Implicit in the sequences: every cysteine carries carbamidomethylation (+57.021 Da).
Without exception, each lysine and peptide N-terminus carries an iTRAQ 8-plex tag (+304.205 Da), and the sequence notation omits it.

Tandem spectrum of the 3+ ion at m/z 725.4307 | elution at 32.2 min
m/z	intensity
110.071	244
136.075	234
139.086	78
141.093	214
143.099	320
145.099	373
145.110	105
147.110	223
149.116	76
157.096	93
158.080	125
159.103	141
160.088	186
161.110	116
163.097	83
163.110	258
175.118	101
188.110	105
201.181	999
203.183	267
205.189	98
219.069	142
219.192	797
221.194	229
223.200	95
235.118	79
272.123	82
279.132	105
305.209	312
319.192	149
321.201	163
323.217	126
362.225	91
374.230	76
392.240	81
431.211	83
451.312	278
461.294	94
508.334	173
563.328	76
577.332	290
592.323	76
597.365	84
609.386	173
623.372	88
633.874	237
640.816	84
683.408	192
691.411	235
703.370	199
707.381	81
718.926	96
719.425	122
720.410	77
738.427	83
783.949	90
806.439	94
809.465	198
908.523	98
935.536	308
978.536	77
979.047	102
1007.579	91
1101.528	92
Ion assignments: 451.312 y1; 508.334 y2; 609.386 y3; 738.427 y4; 809.465 y5; 908.523 y6; 392.240 b1; 592.323 b3; 577.332 b5^2+; 633.874 b6^2+; 683.408 b7^2+; 718.926 b8^2+; 720.410 y4-H2O; 1007.579 b4-NH3; 719.425 prec-H2O^3+; 305.209 whole tag
Possible peptides:
#1 SAEKELVAETGK	99%
Modifications: only the fixed ones; Molecular formula: C74[13C]21H164N23[15N]3O30; Calculated mass: 2173.2722 Da; Mass error: -0.9 ppm; Matched intensity: 24%; Protein's organism: Penaeus vannamei

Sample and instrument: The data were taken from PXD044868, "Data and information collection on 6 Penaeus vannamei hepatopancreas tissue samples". Sampled organism(s): Penaeus vannamei. The sample: material: hepatopancreas; treatment: white spot syndrome virus infection; time: 12 h post infection. The protease here was trypsin. Instrument | Q Exactive HF.